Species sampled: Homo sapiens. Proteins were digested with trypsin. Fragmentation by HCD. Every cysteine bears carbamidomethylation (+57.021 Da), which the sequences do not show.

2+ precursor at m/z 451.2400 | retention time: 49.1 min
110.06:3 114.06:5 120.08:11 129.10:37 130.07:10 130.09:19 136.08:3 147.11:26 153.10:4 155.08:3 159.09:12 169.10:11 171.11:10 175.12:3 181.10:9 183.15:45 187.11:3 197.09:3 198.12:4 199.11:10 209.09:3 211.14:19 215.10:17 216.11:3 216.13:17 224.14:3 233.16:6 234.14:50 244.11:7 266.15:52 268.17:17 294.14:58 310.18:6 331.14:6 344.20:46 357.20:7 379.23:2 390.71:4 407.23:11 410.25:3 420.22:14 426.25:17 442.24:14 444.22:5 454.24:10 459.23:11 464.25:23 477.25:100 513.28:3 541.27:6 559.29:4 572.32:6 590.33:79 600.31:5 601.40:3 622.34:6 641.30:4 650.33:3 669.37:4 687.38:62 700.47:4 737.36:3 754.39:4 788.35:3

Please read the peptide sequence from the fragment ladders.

The precursor sits at m/z 451.2400 with charge 2+, so the neutral mass is 900.465 Da.

In the y series, reading runs from the C-terminus and begins at water plus a proton (19.018):
y1 147.11: +128.09 = K
y2 234.14: +87.03 = S
y3 420.22: +186.08 = W
y4 477.25: +57.03 = G
y5 590.33: +113.08 = L/I
y6 687.38: +97.05 = P
What is left from the last y ion to MH+: 214.09 = a gap that may be D + V (this step gives no order)

Start at 1.007 (a proton) and follow the b series from the N-terminus:
b1 114.06: +113.05 = A with the terminal +42.01
b2 215.10: +101.04 = T

The spectrum is assigned to [Acetyl]-ATPLGWSK, calculated mass 900.471 Da. Note that the steps do not separate L from I.

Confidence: 90%
Peak annotations: [(147.11, "y1"), (234.14, "y2"), (420.22, "y3"), (477.25, "y4"), (590.33, "y5"), (687.38, "y6"), (344.20, "y6^2"), (114.06, "b1"), (215.10, "b2"), (129.10, "y1-H2O"), (130.09, "y1-NH3"), (216.13, "y2-H2O"), (459.23, "y4-H2O"), (572.32, "y5-H2O"), (669.37, "y6-H2O"), (197.09, "b2-H2O"), (294.14, "b3-H2O"), (407.23, "b4-H2O"), (464.25, "b5-H2O"), (650.33, "b6-H2O"), (737.36, "b7-H2O"), (187.11, "a2"), (442.24, "precursor-H2O^2"), (171.11, "LG internal"), (181.10, "TP-H2O internal"), (183.15, "PL-CO internal"), (199.11, "TP internal"), (211.14, "PL internal"), (216.11, "GW-CO internal"), (244.11, "GW internal"), (268.17, "PLG internal"), (331.14, "GWS internal"), (444.22, "LGWS internal"), (454.24, "PLGW internal"), (541.27, "PLGWS internal"), (159.09, "W immonium")]